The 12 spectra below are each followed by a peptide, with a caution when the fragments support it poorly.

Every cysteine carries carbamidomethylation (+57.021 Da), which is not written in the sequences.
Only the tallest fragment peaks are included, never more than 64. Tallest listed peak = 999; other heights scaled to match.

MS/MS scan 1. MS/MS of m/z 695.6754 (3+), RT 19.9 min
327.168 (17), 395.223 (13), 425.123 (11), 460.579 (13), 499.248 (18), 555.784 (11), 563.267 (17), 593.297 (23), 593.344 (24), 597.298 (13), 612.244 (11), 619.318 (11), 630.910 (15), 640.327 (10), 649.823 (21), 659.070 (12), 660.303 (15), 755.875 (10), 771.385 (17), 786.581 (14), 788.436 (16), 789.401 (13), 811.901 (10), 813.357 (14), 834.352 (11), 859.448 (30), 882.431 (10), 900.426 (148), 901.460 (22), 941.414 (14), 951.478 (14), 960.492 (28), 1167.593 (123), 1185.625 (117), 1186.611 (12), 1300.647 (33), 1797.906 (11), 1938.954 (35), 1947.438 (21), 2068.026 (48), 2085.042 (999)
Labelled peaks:
mz,ion
859.448,y7
960.492,y8 +T
1185.625,y10 +PQ
593.297,y10^2+
1300.647,y11 +D
900.426,b8
499.248,b9^2+ +P
563.267,b10^2+ +Q
1938.954,b17
771.385,y6-NH3
1167.593,y10-H2O
327.168,b6-NH3^2+
882.431,b8-H2O
First choice: ALSQRNDDPQTASRPWDK, probable, 90%

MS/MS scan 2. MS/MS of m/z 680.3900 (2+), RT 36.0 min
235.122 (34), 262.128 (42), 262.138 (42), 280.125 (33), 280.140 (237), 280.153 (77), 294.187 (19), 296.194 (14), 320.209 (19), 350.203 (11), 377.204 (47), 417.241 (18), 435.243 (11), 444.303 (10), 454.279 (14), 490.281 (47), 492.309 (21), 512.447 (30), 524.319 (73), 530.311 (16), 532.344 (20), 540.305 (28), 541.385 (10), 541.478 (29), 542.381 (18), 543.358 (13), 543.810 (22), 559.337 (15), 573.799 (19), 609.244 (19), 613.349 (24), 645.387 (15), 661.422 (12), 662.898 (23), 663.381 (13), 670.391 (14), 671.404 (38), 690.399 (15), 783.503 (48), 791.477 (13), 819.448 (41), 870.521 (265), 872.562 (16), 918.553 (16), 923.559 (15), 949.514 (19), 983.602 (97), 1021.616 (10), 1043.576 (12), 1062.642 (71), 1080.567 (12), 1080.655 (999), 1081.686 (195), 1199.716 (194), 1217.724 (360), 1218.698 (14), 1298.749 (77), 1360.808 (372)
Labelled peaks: none made
First choice: no confident match

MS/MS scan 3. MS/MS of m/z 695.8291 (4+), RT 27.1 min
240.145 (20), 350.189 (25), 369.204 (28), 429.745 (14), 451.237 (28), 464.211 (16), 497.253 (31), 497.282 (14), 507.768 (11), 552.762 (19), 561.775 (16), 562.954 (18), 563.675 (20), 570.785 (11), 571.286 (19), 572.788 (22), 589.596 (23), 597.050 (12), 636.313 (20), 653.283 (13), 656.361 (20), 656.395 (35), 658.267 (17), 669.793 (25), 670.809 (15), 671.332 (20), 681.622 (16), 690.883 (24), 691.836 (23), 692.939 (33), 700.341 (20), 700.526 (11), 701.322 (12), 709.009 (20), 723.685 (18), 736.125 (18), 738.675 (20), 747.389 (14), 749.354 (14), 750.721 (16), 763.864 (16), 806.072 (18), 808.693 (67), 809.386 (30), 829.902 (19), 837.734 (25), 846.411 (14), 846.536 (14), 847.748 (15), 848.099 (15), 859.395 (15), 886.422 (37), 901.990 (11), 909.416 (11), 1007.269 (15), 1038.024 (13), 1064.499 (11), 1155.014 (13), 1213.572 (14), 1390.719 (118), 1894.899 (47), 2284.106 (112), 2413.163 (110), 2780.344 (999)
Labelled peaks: none made
First choice: unassigned

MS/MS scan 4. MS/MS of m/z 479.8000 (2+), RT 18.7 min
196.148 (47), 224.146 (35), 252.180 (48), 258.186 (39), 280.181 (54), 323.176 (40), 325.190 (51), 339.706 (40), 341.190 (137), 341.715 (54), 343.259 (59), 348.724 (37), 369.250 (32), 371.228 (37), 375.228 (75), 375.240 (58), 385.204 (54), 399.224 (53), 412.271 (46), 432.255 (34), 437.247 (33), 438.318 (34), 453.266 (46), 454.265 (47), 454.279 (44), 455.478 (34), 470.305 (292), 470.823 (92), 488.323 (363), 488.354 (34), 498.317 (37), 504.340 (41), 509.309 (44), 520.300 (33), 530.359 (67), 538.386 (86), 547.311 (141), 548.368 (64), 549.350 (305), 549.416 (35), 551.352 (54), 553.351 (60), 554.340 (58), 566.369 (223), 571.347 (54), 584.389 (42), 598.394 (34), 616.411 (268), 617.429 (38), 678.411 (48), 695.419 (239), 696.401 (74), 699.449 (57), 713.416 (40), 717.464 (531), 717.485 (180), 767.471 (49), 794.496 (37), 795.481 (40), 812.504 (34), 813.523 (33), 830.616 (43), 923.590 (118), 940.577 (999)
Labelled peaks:
mz,ion
375.228,y3 +EVK
488.323,y4 +L
616.411,y5 +K
717.464,y6 +T
584.389,b5
713.416,b6 +E
812.504,b7 +V
470.305,y4-H2O
598.394,y5-H2O
699.449,y6-H2O
813.523,y7-NH3
224.146,b2-H2O
325.190,b3-H2O
454.265,b4-NH3
566.369,b5-H2O
695.419,b6-H2O
696.401,b6-NH3
794.496,b7-H2O
795.481,b7-NH3
First choice: QLTKLEVK, probable, 90%

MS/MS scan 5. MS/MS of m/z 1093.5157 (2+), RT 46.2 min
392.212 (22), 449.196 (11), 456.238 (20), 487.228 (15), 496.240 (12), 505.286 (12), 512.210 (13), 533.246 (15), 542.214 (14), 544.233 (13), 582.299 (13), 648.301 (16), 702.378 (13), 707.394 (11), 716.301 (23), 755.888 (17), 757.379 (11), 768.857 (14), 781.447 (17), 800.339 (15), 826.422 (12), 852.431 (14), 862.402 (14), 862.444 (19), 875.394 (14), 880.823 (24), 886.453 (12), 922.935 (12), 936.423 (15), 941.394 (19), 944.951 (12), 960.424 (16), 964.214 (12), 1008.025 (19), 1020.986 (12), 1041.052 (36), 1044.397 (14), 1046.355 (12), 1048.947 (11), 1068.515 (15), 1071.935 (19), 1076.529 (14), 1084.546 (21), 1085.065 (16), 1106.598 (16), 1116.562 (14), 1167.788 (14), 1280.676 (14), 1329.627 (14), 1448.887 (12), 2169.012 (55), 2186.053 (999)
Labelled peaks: none made
First choice: unknown

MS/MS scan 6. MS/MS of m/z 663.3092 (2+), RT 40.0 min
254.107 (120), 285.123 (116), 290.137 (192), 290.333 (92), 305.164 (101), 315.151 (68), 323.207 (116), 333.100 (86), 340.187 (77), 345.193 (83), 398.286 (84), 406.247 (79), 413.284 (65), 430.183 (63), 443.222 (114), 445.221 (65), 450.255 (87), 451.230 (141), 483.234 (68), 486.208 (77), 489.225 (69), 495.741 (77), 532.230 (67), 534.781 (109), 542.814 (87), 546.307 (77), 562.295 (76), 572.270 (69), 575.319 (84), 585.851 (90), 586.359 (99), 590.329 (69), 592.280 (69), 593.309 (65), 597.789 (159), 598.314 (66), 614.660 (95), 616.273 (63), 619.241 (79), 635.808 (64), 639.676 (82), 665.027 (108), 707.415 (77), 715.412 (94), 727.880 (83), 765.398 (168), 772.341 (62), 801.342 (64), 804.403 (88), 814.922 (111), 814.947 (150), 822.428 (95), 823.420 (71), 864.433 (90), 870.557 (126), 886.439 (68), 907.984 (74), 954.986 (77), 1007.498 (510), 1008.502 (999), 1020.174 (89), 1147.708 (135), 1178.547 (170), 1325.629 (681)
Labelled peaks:
mz,ion
451.230,y3 +EFR
1008.502,y7
597.789,y8^2+ +W
619.241,b4
305.164,y2-NH3
562.295,y4-NH3
345.193,y5-H2O^2+
804.403,y6-H2O
495.741,y7-H2O^2+
290.137,a2
First choice: MWWDQKEFR, uncertain, 60%; else another sequence or form, uncertain, 40%

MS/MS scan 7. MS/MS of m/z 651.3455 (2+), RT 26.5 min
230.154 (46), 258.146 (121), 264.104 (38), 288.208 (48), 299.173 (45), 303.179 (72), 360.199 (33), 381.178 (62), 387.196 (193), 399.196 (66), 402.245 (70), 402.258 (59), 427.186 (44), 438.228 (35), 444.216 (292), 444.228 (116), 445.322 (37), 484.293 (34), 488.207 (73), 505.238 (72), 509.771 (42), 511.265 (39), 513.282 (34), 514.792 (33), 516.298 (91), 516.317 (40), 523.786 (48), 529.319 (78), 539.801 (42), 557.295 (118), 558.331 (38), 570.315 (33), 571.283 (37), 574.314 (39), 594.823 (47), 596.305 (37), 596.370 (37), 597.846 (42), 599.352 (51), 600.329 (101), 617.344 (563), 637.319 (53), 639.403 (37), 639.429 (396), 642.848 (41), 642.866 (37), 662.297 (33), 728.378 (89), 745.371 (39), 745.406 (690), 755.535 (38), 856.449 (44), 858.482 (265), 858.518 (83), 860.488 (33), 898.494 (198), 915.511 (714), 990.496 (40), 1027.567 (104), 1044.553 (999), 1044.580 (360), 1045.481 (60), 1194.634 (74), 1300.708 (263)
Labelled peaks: none made
First choice: unassigned

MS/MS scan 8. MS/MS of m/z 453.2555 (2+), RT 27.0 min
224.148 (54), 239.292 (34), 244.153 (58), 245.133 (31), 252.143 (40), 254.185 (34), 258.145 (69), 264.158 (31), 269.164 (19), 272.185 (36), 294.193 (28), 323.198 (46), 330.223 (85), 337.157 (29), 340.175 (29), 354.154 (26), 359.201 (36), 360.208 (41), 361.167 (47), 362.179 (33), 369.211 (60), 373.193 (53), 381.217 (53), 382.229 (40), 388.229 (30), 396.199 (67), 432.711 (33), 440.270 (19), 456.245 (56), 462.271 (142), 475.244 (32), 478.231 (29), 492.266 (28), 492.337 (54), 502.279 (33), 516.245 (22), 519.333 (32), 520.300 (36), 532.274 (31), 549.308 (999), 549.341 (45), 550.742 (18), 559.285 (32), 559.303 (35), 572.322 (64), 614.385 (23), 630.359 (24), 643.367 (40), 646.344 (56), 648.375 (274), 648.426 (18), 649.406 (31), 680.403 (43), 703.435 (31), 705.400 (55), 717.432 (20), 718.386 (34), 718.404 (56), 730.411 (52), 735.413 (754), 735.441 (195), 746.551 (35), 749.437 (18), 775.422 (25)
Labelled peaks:
mz,ion
462.271,y4
549.308,y5 +S
648.375,y6 +V
735.413,y7 +S
258.145,b3 +GLS
532.274,y5-NH3
630.359,y6-H2O
718.386,y7-NH3
359.201,y7-H2O^2+
First choice: GLSVSSLSR, favoured, 75%; else another sequence or form, outside chance, 25%

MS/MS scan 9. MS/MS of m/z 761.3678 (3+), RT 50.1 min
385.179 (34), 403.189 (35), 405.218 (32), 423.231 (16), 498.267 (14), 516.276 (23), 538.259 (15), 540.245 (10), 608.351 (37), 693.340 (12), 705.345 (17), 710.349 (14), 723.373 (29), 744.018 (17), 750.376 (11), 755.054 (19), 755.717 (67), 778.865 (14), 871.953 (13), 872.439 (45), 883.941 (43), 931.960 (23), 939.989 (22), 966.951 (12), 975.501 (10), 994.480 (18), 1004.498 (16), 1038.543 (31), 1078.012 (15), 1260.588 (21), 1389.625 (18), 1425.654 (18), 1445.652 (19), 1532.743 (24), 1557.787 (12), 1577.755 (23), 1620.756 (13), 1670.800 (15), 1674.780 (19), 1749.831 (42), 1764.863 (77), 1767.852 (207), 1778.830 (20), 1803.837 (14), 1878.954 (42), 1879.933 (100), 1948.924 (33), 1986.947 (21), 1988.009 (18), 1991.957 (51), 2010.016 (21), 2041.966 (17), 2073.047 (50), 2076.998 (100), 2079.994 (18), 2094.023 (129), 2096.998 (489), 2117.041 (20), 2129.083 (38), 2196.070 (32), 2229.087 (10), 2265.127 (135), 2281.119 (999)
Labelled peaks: none made
First choice: not identified

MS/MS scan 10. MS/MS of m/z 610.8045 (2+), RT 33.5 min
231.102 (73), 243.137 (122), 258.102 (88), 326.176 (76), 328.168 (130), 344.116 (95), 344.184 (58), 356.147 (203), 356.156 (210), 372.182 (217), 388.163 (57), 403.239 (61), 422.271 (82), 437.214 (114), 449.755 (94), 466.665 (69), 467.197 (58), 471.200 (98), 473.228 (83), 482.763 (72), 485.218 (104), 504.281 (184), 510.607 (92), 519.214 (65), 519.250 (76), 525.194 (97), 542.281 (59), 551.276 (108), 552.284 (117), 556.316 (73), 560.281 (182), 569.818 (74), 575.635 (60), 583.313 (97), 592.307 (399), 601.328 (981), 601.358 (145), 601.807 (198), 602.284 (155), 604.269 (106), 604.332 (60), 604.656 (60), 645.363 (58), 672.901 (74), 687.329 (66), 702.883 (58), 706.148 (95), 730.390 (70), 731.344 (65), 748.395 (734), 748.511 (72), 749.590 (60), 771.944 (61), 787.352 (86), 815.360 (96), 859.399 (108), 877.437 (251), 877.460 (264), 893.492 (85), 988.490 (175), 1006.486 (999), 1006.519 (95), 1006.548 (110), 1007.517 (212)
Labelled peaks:
mz,ion
601.328,y5
748.395,y6 +F
877.437,y7 +E
1006.486,y8 +E
560.281,y9^2+ +L
344.184,b3 +TLE
473.228,b4 +E
583.313,y5-H2O
730.390,y6-H2O
551.276,y9-H2O^2+
326.176,b3-H2O
602.284,b5-H2O
601.807,prec-H2O^2+
243.137,internal LE
356.147,internal PEE
372.182,internal LEE
519.250,internal LEEF
First choice: TLEEFPEEVK, probable, 90%

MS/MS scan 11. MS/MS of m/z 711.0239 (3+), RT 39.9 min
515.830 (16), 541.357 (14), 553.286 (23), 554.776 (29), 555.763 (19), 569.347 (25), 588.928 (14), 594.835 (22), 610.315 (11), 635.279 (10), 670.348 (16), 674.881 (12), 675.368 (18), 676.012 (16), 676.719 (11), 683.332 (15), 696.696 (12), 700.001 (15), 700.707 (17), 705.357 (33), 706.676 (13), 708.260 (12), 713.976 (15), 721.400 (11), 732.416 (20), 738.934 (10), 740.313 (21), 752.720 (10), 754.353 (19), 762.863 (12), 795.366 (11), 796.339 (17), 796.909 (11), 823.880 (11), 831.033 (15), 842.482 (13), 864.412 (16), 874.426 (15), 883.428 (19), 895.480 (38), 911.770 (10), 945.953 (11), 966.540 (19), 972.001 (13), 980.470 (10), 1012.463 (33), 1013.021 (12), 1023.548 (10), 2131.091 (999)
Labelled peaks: none made
First choice: no peptide assigned

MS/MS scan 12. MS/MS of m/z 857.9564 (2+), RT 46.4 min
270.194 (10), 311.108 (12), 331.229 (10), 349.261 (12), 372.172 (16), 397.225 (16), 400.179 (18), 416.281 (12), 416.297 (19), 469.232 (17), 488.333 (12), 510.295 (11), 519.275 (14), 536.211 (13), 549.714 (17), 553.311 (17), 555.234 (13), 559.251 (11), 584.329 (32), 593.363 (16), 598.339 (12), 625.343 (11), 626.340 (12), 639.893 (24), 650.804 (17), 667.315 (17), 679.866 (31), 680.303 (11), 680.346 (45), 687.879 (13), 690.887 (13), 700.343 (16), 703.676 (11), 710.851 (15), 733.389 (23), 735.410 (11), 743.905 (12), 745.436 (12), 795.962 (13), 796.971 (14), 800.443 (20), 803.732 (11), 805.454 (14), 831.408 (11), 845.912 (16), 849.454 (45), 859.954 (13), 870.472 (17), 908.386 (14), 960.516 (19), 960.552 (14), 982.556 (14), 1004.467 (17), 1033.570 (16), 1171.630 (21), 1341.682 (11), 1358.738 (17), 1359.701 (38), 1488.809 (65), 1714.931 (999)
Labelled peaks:
mz,ion
416.281,y4
733.389,y7 +SDD
1358.738,y13
679.866,y13^2+
743.905,y14^2+ +K
800.443,y15^2+ +L
625.343,b6
982.556,b9 +MLI
1341.682,y13-NH3
735.410,y14-NH3^2+
849.454,prec-NH3^2+
1714.931,prec
First choice: DLKPGNMLISDDGVLK, probable, 85%; else another sequence or form, outside chance, 15%

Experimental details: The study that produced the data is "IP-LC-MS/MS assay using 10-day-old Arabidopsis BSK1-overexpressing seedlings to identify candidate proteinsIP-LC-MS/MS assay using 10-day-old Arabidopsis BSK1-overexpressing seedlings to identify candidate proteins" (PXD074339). The biological material was derived from Arabidopsis thaliana. Peptides were produced with trypsin as the protease. Data were collected with CID fragmentation on timsTOF Pro.